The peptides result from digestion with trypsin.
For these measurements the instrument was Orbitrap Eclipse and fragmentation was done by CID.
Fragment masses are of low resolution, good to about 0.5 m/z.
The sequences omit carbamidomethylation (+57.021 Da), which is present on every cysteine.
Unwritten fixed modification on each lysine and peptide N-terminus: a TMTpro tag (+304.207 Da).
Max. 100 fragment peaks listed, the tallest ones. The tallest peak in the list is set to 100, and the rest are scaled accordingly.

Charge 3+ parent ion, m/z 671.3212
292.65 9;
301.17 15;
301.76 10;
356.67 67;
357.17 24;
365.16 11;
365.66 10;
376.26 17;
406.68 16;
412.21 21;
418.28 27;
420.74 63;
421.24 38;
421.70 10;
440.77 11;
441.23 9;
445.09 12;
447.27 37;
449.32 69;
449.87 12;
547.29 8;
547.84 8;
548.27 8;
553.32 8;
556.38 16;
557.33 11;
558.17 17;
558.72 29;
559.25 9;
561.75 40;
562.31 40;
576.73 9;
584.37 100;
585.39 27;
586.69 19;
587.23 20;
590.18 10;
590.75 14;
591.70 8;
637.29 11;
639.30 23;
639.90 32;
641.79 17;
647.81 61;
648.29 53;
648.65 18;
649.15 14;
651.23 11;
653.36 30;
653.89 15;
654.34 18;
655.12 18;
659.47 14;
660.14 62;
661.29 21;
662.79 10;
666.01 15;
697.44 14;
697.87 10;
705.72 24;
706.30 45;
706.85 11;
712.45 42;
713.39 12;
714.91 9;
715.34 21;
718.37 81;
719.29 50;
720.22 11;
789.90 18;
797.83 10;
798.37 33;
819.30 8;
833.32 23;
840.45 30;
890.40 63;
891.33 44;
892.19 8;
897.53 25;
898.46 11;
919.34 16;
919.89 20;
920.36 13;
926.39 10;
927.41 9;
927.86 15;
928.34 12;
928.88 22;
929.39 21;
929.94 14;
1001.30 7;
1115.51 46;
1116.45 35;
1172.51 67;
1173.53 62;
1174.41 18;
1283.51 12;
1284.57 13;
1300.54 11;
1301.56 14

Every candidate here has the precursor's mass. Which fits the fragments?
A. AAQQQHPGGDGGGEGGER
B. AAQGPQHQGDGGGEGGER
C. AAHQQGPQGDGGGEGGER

Answer: C
The b and y ions that match come to 17 for A, 17 for B and 29 for C.

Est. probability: 0.99
Marked peaks: 356.67 (b4++); 376.26 (b1); 418.28 (y4); 420.74 (b5++); 447.27 (b2); 449.32 (b6++); 547.29 (y5); 556.38 (a3); 558.72 (y12++); 561.75 (b8++); 584.37 (b3); 585.39 (b3 isotope); 586.69 (y13++); 647.81 (b10++); 661.29 (y7); 712.45 (b4); 713.39 (b4 isotope); 714.91 (y15++); 718.37 (y8); 798.37 (b14++); 833.32 (y9); 840.45 (b5); 890.40 (y10); 891.33 (y10 isotope); 897.53 (b6); 898.46 (b6 isotope); 1001.30 (y11-NH3); 1115.51 (y12); 1116.45 (y12 isotope); 1172.51 (y13); 1173.53 (y13 isotope); 1300.54 (y14)